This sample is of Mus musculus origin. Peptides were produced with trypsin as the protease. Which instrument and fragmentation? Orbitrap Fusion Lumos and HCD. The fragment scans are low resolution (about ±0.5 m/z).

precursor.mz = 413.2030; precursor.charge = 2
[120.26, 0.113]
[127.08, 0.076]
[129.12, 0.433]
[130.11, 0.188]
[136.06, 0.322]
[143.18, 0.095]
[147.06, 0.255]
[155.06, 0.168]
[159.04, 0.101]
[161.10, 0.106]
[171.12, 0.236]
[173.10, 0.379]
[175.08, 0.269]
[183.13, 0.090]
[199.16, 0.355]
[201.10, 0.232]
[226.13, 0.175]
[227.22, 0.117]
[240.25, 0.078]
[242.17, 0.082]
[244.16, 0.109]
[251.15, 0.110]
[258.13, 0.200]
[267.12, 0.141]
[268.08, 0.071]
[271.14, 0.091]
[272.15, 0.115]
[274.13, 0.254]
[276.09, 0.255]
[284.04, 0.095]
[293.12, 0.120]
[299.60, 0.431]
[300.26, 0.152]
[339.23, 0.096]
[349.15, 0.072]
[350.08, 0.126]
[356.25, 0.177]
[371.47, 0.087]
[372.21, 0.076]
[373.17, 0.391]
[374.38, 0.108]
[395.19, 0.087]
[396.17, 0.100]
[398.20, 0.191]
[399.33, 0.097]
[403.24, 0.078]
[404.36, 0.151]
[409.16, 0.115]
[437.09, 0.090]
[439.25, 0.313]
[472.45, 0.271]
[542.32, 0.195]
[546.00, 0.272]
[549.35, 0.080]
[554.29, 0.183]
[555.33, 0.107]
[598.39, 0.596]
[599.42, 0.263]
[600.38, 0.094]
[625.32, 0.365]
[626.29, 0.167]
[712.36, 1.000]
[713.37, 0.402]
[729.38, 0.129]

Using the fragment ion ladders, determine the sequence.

The neutral mass is 824.391 Da for the 2+ precursor at m/z 413.2030.

From a start of water plus a proton (19.018), the y ions read from the C-terminal end:
y1 147.06: +128.04 = K/Q
y2 276.09: +129.03 = E
y3 439.25: +163.16 = Y
y4 554.29: +115.04 = D
y5 625.32: +71.03 = A
y6 712.36: +87.04 = S
Spacing between the final y ion and MH+: 113.04 = L/I

b ladder (N-terminus first), start = proton (1.007):
b2 201.10: +200.09 = a gap consistent with A + E, or C + P, or L/I + S, or T + V
b3 272.15: +71.05 = A

LSADYEK matches; calculated mass 824.392 Da. The ladders do not distinguish L from I or K from Q.

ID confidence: firm
What each peak is:
mz,ion
129.12,y1-18
136.06,immonium Y
147.06,y1
173.10,a2
183.13,b2-18
201.10,b2
244.16,a3
258.13,y2-18
272.15,b3
276.09,y2
404.36,precursor-18^2
439.25,y3
554.29,y4
625.32,y5
626.29,y5 13C
712.36,y6
713.37,y6 13C